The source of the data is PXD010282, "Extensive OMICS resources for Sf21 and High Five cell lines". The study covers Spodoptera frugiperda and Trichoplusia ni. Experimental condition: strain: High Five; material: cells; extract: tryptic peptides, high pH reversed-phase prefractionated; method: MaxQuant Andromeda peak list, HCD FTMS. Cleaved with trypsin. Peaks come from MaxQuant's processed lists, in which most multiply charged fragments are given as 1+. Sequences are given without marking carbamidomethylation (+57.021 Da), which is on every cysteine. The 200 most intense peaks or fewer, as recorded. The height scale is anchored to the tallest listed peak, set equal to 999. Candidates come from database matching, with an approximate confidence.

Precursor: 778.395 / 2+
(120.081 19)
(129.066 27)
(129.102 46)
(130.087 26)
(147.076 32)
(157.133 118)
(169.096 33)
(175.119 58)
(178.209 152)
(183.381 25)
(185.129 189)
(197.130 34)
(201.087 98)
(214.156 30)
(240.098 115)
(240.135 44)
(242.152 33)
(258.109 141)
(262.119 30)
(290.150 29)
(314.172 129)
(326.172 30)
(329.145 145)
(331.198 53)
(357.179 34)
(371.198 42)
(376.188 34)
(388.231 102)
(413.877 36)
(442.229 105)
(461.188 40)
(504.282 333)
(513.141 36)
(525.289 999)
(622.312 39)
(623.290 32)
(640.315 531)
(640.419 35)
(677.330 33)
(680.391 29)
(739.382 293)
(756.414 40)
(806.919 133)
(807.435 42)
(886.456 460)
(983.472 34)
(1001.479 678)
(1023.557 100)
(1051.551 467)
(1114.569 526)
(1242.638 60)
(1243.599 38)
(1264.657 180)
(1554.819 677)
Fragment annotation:
y1 +R	175.119
y3 +NV	388.231
y4 +H	525.289
y5 +N(+0.98)	640.315
y6 +V	739.382
y7 +F	886.456
y8 +D	1001.479
y9 +L	1114.569
y10 +Q	1242.638
b2 +IA	185.129
b3 +E	314.172
b4 +Q	442.229
y5-NH3	623.290
y8-H2O	983.472
y11-H2O²⁺	677.330
a2	157.133
AE internal	201.087
QL-CO internal	214.156
EQ-H2O internal	240.098
QL internal	242.152
EQ internal	258.109
AEQ internal	329.145
QLD internal	357.179
LDF internal	376.188
immonium F	120.081
First choice: IAEQLDFVN(+0.98)HNVR (confident, 99%)
Mods: deamidation on N9 | Monoisotopic mass: 1554.7791 Da | Share of listed intensity explained: 64% | Measured neutral mass: 1554.775 Da